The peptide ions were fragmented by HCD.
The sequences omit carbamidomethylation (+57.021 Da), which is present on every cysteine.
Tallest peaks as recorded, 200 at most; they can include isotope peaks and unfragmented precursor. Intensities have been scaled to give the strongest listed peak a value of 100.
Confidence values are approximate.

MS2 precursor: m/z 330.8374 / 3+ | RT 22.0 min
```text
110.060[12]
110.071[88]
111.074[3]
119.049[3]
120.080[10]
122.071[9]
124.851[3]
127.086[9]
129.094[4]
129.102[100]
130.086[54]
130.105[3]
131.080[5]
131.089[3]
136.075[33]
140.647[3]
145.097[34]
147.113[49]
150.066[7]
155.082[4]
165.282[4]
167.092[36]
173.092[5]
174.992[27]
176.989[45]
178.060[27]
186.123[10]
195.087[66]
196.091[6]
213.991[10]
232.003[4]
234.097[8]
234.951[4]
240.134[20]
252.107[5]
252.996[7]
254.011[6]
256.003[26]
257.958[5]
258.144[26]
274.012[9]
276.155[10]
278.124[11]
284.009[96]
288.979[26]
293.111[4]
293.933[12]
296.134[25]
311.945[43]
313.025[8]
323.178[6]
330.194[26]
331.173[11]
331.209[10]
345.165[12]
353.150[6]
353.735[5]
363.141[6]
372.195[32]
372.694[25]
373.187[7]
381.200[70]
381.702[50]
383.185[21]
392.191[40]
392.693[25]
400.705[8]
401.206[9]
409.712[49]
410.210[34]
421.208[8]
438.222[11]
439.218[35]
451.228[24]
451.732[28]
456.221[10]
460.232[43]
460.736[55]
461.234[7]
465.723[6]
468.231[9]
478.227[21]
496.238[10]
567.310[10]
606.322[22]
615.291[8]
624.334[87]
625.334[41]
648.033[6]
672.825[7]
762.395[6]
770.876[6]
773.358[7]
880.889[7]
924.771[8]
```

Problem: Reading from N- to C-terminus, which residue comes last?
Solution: K, that is, lysine.

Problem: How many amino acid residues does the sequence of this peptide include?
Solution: 9 amino acid residues.

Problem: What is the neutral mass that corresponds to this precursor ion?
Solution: 989.490 Da, from (m/z − 1.00728) × 3.

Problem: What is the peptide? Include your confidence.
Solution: ATGHGKYEK - secure, 99%

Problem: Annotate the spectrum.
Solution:
* 147.113 = y_1
* 276.155 = y_2
* 439.218 = y_3
* 567.310 = y_4
* 624.334 = y_5
* 381.200 = y_6²⁺
* 409.712 = y_7²⁺
* 460.232 = y_8²⁺
* 173.092 = b_2
* 129.102 = y_1-H2O
* 130.086 = y_1-NH3
* 258.144 = y_2-H2O
* 421.208 = y_3-H2O
* 606.322 = y_5-H2O
* 372.195 = y_6-H2O²⁺
* 400.705 = y_7-H2O²⁺
* 451.228 = y_8-H2O²⁺
* 155.082 = b_2-H2O
* 145.097 = a_2
* 167.092 = internal GH-CO
* 186.123 = internal GK
* 195.087 = internal GH
* 252.107 = internal GHG
* 278.124 = internal TGH-H2O
* 293.111 = internal YE
* 296.134 = internal TGH
* 478.227 = internal GKYE
* 110.071 = Imm-H
* 136.075 = Imm-Y
* 111.074 = Imm-H M+1
* 130.105 = y_1-H2O M+1
* 131.089 = y_1-NH3 M+1
* 196.091 = internal GH M+1
* 372.694 = y_6-H2O²⁺ M+1
* 381.702 = y_6²⁺ M+1
* 410.210 = y_7²⁺ M+1
* 625.334 = y_5 M+1

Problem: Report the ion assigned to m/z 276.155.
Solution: m/z: 276.155 | Ion: y_2 | Description: the last 2 residues (EK), charge 1+

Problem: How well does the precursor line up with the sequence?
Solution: Error -2.7 ppm vs. calculated m/z 330.8383.